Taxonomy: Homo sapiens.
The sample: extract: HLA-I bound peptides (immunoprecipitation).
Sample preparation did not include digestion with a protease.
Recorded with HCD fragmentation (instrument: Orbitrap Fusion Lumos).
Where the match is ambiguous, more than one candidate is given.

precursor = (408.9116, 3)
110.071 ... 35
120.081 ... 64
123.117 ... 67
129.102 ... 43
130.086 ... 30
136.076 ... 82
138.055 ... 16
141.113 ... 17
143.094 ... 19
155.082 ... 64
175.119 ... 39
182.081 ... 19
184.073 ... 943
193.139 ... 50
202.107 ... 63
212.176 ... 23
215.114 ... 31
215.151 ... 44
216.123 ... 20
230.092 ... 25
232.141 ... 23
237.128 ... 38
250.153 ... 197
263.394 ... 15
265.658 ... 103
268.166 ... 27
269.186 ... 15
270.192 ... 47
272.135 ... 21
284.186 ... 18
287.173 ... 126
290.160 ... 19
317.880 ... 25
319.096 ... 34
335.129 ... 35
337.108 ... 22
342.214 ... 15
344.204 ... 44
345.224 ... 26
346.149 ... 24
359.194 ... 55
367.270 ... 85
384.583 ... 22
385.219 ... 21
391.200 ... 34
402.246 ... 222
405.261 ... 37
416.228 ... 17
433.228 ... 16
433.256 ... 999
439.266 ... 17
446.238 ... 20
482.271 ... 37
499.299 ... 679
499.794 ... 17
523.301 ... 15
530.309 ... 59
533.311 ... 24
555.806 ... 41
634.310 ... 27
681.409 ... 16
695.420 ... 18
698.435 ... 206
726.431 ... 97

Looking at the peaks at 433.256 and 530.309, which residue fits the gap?
Between the peaks lies a gap of 97.053, matching proline (P), for which the residue mass is 97.053.

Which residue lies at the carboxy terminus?
Arginine, symbol R.

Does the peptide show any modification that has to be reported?
None to report.

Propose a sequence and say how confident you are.
RLYPPVPGIGR
How sure: 99%

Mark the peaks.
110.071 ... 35 none
120.081 ... 64 none
123.117 ... 67 none
129.102 ... 43 none
130.086 ... 30 none
136.076 ... 82 imm. Y
138.055 ... 16 none
141.113 ... 17 none
143.094 ... 19 none
155.082 ... 64 int PG
175.119 ... 39 y1
182.081 ... 19 none
184.073 ... 943 none
193.139 ... 50 none
202.107 ... 63 none
212.176 ... 23 none
215.114 ... 31 y2-17
215.151 ... 44 none
216.123 ... 20 none
230.092 ... 25 none
232.141 ... 23 y2
237.128 ... 38 none
250.153 ... 197 y5^2
263.394 ... 15 none
265.658 ... 103 b4^2
268.166 ... 27 int PGI
269.186 ... 15 none
270.192 ... 47 b2
272.135 ... 21 none
284.186 ... 18 none
287.173 ... 126 none
290.160 ... 19 none
317.880 ... 25 none
319.096 ... 34 none
335.129 ... 35 none
337.108 ... 22 none
342.214 ... 15 none
344.204 ... 44 none
345.224 ... 26 y3
346.149 ... 24 none
359.194 ... 55 none
367.270 ... 85 none
384.583 ... 22 none
385.219 ... 21 y4-17
391.200 ... 34 none
402.246 ... 222 y4
405.261 ... 37 a3
416.228 ... 17 b3-17
433.228 ... 16 none
433.256 ... 999 b3
439.266 ... 17 none
446.238 ... 20 none
482.271 ... 37 y5-17
499.299 ... 679 y5
499.794 ... 17 none
523.301 ... 15 none
530.309 ... 59 b4
533.311 ... 24 none
555.806 ... 41 none
634.310 ... 27 none
681.409 ... 16 none
695.420 ... 18 y7
698.435 ... 206 a6
726.431 ... 97 b6

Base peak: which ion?
The ion observed at m/z 433.256 is b3. It represents the first 3 residues (RLY), charge 1+.